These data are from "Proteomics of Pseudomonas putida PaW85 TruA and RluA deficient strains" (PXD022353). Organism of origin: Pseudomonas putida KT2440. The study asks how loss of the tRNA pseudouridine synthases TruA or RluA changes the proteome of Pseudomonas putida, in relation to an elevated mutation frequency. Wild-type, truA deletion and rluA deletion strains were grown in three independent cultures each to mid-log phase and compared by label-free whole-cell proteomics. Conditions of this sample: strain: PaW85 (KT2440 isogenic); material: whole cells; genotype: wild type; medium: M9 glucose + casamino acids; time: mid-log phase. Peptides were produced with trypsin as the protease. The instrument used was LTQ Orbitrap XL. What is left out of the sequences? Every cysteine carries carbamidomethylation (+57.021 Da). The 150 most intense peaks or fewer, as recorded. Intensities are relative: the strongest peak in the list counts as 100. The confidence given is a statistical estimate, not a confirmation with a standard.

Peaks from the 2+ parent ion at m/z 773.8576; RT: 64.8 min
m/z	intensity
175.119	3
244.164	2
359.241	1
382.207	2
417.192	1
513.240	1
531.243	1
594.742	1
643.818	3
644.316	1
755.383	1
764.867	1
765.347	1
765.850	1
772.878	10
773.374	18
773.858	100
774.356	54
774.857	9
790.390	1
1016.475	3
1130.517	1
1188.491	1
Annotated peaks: [(175.119, "y1"), (359.241, "y3"), (417.192, "b3"), (531.243, "b4"), (594.742, "b10^2"), (643.818, "y11^2"), (644.316, "y11^2 isotope"), (765.347, "precursor-17^2"), (765.850, "precursor-17^2 isotope"), (773.858, "precursor^2"), (774.356, "precursor^2 isotope"), (774.857, "precursor^2 2nd isotope"), (790.390, "y7"), (1016.475, "y9"), (1130.517, "y10"), (1188.491, "b10")]
Sequence: MERNPEACAELAR (confident, 99%)
Modifications: only the fixed ones
Elemental formula: C61H103N21O22S2
Calculated monoisotopic mass: 1545.7028 Da
Precursor mass error: -1.4 ppm
Intensity explained: 84%
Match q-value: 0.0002
Protein: Heme biosynthesis protein (PP_0189, Q88RE2)
Position in protein: 363-375
Organism: Pseudomonas putida